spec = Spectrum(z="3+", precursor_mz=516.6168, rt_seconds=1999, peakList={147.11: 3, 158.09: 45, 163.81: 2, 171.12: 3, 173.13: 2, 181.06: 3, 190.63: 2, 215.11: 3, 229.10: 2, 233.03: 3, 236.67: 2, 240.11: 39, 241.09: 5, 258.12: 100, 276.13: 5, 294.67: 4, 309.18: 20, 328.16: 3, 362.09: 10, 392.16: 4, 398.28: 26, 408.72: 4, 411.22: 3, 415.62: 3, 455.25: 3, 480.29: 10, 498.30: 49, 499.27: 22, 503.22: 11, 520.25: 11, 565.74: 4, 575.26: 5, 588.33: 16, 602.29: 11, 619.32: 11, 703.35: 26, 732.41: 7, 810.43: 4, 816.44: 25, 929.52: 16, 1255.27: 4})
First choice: KYNNVLLDGRPMK
Est. probability: 99%
Formula: C68H114N20O19S; Monoisotopic mass: 1546.8290 Da; Explained intensity: 28%; Cleavages seen: 6 of 12; Neutral mass: 1546.829 Da; Residues whose order the peaks leave open: K1-N4, G9-M12
Peaks accounted for: [(147.11, "y1"), (294.67, "y5 2+"), (392.16, "int(YNN)"), (408.72, "y7 2+"), (503.22, "b4-NH3"), (520.25, "b4"), (588.33, "y5"), (602.29, "b5-NH3"), (619.32, "b5"), (703.35, "y6"), (732.41, "b6"), (816.44, "y7"), (929.52, "y8")]

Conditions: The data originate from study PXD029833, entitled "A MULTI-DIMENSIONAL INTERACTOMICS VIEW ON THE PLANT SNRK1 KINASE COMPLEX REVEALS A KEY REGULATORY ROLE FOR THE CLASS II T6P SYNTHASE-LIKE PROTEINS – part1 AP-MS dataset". Derived from Arabidopsis thaliana. Cleavage enzyme: trypsin.